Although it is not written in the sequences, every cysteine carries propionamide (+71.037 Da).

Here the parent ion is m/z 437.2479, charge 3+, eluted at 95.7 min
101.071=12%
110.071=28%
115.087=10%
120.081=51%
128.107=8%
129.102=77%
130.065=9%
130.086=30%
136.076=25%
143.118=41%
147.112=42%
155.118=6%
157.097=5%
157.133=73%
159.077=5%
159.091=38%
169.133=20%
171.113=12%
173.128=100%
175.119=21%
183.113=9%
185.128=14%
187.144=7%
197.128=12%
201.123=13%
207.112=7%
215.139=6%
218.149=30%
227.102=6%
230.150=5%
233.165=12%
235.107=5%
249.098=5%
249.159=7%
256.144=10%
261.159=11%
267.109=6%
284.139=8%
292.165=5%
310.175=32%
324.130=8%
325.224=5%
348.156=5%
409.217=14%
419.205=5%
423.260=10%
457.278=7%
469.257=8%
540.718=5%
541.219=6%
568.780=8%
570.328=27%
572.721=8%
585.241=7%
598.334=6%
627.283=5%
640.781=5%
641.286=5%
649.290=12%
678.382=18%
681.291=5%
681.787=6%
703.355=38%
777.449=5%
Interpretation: TKINPWFLYK
Probability: 99%
Theoretical neutral mass: 1308.7230 Da
Precursor error: -0.9 ppm
Bonds covered: 6 of 9
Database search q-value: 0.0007
Observed mass: 1308.722 Da
Assignments: 147.112 = y1, 310.175 = y2, 423.260 = y3, 570.328 = y4, 230.150 = b2, 457.278 = b4, 129.102 = y1-H2O, 130.086 = y1-NH3, 292.165 = y2-H2O, 325.224 = b3-H2O, 120.081 = imm(F), 136.076 = imm(Y), 159.091 = imm(W)

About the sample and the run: Cleavage enzyme: trypsin. Acquired with HCD fragmentation.